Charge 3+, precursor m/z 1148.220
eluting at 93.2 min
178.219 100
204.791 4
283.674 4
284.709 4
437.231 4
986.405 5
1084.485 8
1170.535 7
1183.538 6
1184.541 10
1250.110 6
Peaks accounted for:
y9	1084.49
y10 +V	1183.54
y19^2	1170.54
Top hit: IGLIQFC[Carbamidomethyl]LSAPK[GG]TDMDNQIVVSDYAQMDR
Assignment confidence: 0.60
Close rivals: -

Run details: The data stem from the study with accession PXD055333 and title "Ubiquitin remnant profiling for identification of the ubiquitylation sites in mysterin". The analysed material came from Homo sapiens. Experimental condition: strain: HEK293T; material: cells; genotype: mysterin RZ finger mutant (H4509A) overexpression; extract: K-ε-GG ubiquitin remnant peptide enrichment. The proteins were cleaved with trypsin. Mass spectrometer Orbitrap Fusion Lumos, fragmentation HCD.